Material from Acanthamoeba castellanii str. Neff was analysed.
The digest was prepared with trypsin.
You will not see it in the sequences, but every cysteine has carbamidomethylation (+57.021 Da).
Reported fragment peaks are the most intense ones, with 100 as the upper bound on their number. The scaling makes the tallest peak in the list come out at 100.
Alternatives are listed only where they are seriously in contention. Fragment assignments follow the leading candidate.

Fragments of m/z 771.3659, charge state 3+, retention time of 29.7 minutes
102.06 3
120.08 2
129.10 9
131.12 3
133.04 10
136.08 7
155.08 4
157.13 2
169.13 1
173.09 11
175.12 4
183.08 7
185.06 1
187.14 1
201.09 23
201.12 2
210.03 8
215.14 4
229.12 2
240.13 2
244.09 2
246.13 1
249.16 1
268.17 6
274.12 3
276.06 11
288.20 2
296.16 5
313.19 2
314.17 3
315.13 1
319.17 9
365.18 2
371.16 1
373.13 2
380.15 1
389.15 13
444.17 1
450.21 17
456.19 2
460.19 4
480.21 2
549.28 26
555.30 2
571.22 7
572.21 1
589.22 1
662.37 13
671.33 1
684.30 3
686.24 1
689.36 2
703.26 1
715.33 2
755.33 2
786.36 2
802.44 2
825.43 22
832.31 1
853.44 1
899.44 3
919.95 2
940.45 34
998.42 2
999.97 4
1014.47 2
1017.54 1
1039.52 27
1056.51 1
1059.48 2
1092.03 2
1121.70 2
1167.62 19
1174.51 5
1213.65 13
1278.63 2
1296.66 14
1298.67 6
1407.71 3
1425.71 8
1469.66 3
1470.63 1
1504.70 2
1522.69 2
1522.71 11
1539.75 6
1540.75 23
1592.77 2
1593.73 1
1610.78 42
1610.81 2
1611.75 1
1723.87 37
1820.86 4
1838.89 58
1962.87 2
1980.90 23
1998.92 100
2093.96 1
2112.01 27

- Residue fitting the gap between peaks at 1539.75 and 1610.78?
  They sit 71.03 apart, and that matches alanine (A) (residue mass 71.04).

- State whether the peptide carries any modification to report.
  None to report.

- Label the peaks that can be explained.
  - y17, 1998.92
- y16, 1838.89
- y14, 1610.78
- y15, 1723.87
- y8, 940.45
- y9, 1039.52
- y18, 2112.01
- y5, 549.28
- y17-H2O, 1980.90
- b2, 201.09
- y7, 825.43
- y10, 1167.62
- y4, 450.21
- y11, 1296.66
- y6, 662.37
- ICD internal, 389.15
- CD internal, 276.06
- y13-NH3, 1522.71
- a2, 173.09
- immonium C(cam), 133.04
- y3, 319.17
- y12, 1425.71
- immonium Y, 136.08
- b5-H2O, 571.22
- b2-H2O, 183.08
- y13, 1539.75
- b3-H2O, 296.16
- y1, 175.12
- AICD internal, 460.19
- y17 2+, 999.97
- y12-H2O, 1407.71
- b3, 314.17
- IC internal, 274.12
- a1, 102.06
- b13-H2O, 1469.66
- b6-H2O, 684.30
- b9-H2O, 998.42
- y14-H2O, 1592.77
- NE internal, 244.09
- DL internal, 229.12
- y16 2+, 919.95
- NEE internal, 373.13
- y19 2+, 1092.03
- b7-H2O, 755.33
- b4-H2O, 456.19
- DL-CO internal, 201.12
- b13-NH3, 1470.63
- IC-CO internal, 246.13
- ANE internal, 315.13
- y18 2+, 1056.51
- b5, 589.22

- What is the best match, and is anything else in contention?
  EAICDLANEEKVDYIVMGSR
Confidence: 99%

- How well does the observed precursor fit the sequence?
  Error in ppm: -2.8 (calculated m/z 771.3681).

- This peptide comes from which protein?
  Universal stress domain containing protein (ACA1_174480, L8HHU8), residues 224 to 243.

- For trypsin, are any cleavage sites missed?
  1, on the C-terminal side of K11.